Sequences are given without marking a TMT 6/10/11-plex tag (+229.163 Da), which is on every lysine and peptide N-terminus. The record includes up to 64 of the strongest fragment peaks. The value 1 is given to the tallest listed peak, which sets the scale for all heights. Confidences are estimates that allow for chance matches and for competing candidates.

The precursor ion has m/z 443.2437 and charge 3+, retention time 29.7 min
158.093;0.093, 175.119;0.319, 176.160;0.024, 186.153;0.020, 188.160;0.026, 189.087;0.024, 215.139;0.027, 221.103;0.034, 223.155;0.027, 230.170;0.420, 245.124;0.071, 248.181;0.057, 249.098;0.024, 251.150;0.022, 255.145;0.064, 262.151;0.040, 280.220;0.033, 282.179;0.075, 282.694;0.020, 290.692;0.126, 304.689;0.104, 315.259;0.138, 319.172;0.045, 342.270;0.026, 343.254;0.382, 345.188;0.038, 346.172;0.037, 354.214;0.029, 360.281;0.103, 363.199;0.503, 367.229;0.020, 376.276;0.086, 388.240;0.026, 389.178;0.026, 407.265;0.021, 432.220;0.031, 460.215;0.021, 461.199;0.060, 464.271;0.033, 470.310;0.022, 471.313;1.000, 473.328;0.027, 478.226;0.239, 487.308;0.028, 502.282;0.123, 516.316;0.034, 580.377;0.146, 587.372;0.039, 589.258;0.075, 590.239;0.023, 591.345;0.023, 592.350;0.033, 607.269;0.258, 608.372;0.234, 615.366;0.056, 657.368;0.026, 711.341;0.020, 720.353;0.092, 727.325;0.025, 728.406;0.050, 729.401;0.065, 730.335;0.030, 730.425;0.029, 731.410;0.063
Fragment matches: 175.119 [y1], 262.151 [y2], 363.199 [y3], 478.226 [y4], 607.269 [y5], 720.353 [y6], 343.254 [b1], 471.313 [b2], 608.372 [b3], 304.689 [b3²⁺], 158.093 [y1-NH3], 245.124 [y2-NH3], 345.188 [y3-H2O], 346.172 [y3-NH3], 460.215 [y4-H2O], 461.199 [y4-NH3], 589.258 [y5-H2O], 590.239 [y5-NH3], 591.345 [b3-NH3], 315.259 [a1], 580.377 [a3], 189.087 [internal TS], 223.155 [internal HL-CO], 251.150 [internal HL], 230.170 [tag ion]
Possible peptides:
1) IQHLEDTSR - 99%
Mods: only the fixed ones
Theoretical neutral mass: 1326.7095 Da
Explained intensity: 73%
Bonds covered: 8 of 8
Source protein: Titin (sls, Q9I7U4)
Taxon: Drosophila melanogaster
Residues the ladder does not order: none

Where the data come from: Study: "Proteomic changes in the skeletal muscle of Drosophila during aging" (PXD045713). Biological source: Drosophila melanogaster. Recorded for this sample: run type: fraction series; strain: w1118; material: thorax (skeletal muscle), male; mixed conditions: age 1 week and 8 weeks; fraction: 13. Digestion: trypsin. Instrument: Orbitrap Fusion; fragmentation: HCD.